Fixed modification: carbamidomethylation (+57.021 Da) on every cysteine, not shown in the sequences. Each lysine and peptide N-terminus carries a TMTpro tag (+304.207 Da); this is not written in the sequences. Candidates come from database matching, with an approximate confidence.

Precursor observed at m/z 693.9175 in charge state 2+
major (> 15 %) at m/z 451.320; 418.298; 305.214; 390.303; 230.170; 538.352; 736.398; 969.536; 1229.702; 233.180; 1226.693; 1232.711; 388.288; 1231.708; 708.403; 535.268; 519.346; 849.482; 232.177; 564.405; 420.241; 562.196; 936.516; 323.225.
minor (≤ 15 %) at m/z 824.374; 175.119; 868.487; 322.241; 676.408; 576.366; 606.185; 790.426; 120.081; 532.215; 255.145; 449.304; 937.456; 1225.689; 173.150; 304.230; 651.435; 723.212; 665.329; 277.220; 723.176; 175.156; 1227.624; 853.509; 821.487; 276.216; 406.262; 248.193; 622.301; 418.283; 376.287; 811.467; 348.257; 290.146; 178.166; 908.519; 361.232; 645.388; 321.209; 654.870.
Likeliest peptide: ITGCLSK
Certainty: 0.99
Formula: C48[13C]14H109N11[15N]4O17S
Calculated monoisotopic mass: 1385.8198 Da
Intensity explained: 48%
Cleavages seen: 6 of 6
Measured neutral mass: 1385.820 Da
Order not fixed by the main ion series: none
Interpreted peaks:
451.32 y1
418.30 b1
305.21 tag ion
390.30 a1
538.35 y2
736.40 b4
969.54 y6
708.40 a4
519.35 b2
849.48 b5
936.52 b6
868.49 y5
576.37 b3
651.44 y3
821.49 a5
811.47 y4
908.52 a6

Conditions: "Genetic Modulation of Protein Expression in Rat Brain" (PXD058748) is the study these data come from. In terms of species, the sample is from Rattus norvegicus. Conditions of this sample: material: whole brain. Proteolysis was carried out with trypsin. Spectra were acquired by HCD fragmentation; the instrument was Orbitrap Fusion.